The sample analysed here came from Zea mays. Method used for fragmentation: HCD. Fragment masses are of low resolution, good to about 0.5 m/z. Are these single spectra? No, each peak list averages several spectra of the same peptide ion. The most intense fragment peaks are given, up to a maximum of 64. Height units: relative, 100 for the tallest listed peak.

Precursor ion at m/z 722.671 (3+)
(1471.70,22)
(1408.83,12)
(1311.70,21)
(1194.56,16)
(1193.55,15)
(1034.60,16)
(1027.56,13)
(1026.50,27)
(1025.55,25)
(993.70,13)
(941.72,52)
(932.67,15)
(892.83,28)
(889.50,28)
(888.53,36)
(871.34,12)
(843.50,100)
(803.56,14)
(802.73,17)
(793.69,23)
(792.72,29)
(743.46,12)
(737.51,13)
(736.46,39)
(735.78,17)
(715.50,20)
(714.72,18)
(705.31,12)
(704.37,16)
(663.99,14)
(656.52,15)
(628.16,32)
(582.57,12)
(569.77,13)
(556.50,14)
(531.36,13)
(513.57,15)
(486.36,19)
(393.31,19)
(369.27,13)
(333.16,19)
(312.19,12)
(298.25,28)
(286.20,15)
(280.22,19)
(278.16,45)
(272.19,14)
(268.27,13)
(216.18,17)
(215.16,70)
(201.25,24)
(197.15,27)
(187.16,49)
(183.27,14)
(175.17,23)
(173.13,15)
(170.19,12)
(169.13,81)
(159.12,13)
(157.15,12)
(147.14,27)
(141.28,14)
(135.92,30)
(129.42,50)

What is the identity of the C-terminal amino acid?
Lysine, symbol K.

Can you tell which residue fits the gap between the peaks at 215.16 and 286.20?
Observed 71.04, residue mass 71.04, matched to alanine (A).

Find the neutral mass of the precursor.
2164.991 Da, where the mass equals 3 times (m/z − 1.00728).

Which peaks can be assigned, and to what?
y_1 at 147.14, y_2 at 278.16, y_3 at 393.31, y_7 at 888.53, y_8 at 1025.55, y_8 2+ at 513.57, y_9 2+ at 569.77, y_12 2+ at 735.78, y_13 2+ at 792.72, y_15 2+ at 892.83, b_2 at 215.16, b_3 at 286.20, b_3-H2O at 268.27, a_2 at 187.16, b_2-H2O or y_3 2+ at 197.15

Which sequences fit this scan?
VDAPVTIC(+57.02)GDIHGQFYDMK (0.99)

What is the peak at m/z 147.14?
m/z 147.14 is assigned as y_1, that is, the last residue (K), charge 1+.

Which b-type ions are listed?
b2 and b3.

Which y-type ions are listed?
y1, y2, y3, y7, y8, y9, y12, y13 and y15.